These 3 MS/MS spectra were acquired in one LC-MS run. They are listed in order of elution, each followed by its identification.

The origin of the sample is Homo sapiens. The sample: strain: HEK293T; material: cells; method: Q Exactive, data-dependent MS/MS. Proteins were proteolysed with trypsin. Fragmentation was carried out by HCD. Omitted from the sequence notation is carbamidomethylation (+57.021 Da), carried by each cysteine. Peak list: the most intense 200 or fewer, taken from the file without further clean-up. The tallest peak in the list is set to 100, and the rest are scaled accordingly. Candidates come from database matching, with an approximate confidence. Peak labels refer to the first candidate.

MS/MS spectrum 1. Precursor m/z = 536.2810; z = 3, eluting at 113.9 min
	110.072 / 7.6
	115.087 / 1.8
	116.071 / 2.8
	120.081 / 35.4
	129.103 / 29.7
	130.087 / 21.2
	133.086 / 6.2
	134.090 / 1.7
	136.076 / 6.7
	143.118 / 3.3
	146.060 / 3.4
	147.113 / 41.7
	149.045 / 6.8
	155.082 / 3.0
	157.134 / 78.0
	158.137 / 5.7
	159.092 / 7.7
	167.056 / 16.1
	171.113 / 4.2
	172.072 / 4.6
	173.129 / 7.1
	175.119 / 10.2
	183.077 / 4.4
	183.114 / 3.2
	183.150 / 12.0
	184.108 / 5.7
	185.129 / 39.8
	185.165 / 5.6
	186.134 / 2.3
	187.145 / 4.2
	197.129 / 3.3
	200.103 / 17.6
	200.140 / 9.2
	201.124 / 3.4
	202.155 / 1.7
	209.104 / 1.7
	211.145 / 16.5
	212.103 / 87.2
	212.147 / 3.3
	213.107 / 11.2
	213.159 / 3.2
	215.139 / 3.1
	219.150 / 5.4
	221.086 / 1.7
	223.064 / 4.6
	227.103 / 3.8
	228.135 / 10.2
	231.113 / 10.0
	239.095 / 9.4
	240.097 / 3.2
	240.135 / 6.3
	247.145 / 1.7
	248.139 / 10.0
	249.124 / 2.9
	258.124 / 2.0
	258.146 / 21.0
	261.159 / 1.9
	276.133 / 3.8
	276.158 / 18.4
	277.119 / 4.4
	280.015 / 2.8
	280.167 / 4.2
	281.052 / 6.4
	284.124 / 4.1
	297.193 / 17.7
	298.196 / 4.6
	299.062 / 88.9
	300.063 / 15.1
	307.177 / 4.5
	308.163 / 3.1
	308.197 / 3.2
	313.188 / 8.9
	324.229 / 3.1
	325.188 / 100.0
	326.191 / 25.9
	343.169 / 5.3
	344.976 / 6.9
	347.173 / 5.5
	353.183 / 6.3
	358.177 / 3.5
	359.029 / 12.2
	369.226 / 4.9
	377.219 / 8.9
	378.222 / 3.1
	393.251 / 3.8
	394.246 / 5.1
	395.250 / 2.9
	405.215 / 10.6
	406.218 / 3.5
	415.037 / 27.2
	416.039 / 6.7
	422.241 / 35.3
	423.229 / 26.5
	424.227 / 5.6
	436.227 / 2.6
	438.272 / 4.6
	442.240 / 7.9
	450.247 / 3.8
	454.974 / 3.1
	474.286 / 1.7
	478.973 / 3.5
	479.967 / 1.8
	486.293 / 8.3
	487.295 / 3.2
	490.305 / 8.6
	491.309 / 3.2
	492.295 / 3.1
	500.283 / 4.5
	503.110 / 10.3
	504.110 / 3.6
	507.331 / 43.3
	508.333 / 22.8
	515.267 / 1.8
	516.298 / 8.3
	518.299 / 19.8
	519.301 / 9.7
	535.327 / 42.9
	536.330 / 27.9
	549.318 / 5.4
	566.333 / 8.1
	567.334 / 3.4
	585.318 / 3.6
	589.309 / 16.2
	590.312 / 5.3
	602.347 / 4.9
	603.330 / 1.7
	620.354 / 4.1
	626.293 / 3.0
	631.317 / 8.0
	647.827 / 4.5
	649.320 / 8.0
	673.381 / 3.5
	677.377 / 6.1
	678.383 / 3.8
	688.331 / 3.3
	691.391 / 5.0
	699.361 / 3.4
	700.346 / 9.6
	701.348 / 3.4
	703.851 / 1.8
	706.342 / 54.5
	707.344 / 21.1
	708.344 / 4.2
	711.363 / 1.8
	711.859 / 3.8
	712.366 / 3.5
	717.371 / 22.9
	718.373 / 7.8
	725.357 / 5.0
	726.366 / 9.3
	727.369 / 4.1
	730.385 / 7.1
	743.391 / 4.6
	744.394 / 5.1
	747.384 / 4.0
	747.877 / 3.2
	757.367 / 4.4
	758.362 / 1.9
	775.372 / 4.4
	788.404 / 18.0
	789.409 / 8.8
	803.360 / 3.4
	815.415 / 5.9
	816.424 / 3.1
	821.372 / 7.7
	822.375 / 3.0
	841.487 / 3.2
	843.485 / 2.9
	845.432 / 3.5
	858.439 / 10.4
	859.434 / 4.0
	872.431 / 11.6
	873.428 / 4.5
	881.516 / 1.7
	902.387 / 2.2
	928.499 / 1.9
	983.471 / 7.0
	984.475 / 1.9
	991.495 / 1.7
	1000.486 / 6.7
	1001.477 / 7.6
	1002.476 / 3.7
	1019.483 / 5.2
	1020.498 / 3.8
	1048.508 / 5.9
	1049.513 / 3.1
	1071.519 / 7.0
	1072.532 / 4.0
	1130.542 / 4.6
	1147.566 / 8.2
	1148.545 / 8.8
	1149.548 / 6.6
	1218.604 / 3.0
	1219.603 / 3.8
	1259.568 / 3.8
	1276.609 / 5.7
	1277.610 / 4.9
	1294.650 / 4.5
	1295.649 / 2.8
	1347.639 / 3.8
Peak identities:
y_1+: 147.113
y_2+: 276.158
y_3+: 423.229
y_5+: 649.320
y_6+: 706.342
y_7+: 821.372
y_9+: 1048.508
y_10+: 1147.566
y_11+: 1294.650
y_11++: 647.827
y_12++: 711.859
b_2+: 185.129
b_3+: 313.188
y_1-H2O+: 129.103
y_1-NH3+: 130.087
y_2-H2O+: 258.146
y_3-H2O+: 405.215
y_5-H2O+: 631.317
y_6-H2O+: 688.331
y_7-H2O+: 803.360
y_10-NH3+: 1130.542
b_4-H2O+: 442.240
a_2+: 157.134
internal GPE: 284.124
internal AQF: 347.173
internal FVAR: 474.286
Imm-F: 120.081
a_2+ isotope: 158.137
b_2+ isotope: 186.134
y_3-H2O+ isotope: 406.218
y_6+ isotope: 707.344
y_6+ 2nd isotope: 708.344
y_12++ isotope: 712.366
y_7+ isotope: 822.375
y_9+ isotope: 1049.513
y_11+ isotope: 1295.649
Shortlist:
- LAQFVARN[Deamidated]GPEFEK (0.99)
Monoisotopic mass: 1605.8151 Da
Precursor mass error: +3.8 ppm
Explained intensity: 27%
Bonds covered: 10 of 13

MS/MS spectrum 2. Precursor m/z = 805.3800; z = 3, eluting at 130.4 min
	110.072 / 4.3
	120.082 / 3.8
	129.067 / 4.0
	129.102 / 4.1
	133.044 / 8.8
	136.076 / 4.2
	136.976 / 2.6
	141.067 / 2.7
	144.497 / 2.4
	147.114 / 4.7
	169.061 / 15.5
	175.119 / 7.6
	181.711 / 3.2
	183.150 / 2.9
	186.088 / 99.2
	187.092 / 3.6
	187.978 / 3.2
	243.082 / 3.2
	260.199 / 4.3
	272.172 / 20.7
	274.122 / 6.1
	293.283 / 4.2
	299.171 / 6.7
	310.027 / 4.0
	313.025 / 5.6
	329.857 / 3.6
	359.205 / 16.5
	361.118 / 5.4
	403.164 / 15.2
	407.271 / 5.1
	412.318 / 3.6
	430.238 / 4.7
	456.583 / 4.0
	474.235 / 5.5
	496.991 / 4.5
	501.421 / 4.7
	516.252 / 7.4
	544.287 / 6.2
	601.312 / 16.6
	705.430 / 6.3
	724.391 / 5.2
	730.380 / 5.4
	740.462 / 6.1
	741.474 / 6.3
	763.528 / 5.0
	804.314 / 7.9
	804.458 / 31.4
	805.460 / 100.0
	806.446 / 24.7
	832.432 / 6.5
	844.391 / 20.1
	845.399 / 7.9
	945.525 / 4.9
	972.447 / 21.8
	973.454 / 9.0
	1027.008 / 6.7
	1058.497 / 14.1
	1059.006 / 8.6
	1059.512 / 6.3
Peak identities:
y_1+: 175.119
y_2+: 272.172
y_3+: 359.205
y_4+: 430.238
y_5+: 544.287
y_6+: 601.312
y_8+: 844.391
y_9+: 972.447
y_19++: 1058.497
b_2+: 186.088
b_3+: 299.171
b_7+: 705.430
b_2-NH3+: 169.061
Imm-C(cam): 133.044
b_2+ isotope: 187.092
y_8+ isotope: 845.399
y_9+ isotope: 973.454
y_19++ isotope: 1059.006
y_19++ 2nd isotope: 1059.512
Shortlist:
- GQIPPLVTTDCM[Oxidation]IQDQGNASPR (0.90)
Monoisotopic mass: 2413.1366 Da
Precursor mass error: -7.6 ppm
Explained intensity: 47%
Bonds covered: 11 of 21

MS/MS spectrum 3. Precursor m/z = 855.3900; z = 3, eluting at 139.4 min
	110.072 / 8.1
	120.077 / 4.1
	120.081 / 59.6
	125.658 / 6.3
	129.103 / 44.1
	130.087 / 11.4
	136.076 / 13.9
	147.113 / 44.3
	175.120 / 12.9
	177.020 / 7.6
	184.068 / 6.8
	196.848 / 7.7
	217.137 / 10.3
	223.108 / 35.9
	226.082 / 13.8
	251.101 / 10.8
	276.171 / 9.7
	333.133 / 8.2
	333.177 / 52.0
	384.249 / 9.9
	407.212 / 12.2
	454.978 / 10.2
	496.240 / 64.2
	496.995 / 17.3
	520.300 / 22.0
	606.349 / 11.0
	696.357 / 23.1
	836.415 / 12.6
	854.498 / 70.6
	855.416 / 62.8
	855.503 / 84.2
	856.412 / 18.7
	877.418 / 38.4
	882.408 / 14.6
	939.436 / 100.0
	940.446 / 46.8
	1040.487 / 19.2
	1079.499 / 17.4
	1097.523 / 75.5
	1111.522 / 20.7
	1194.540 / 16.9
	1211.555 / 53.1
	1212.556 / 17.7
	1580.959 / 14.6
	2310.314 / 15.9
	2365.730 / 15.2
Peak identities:
y_1+: 147.113
y_3+: 333.177
y_4+: 496.240
y_6+: 696.357
y_8+: 882.408
y_9+: 939.436
y_10+: 1040.487
y_11+: 1097.523
y_12+: 1211.555
y_21++: 1079.499
b_2+: 276.171
b_3+: 407.212
b_4+: 520.300
b_8+: 877.418
b_10+: 1111.522
y_1-H2O+: 129.103
y_1-NH3+: 130.087
y_12-NH3+: 1194.540
Imm-F: 120.081
Imm-Y: 136.076
y_9+ isotope: 940.446
y_12+ isotope: 1212.556
Shortlist:
- KFMIQGGDFSNQNGTGGESIYGEK (0.90)
Monoisotopic mass: 2563.1649 Da
Precursor mass error: -6.5 ppm
Explained intensity: 62%
Bonds covered: 14 of 23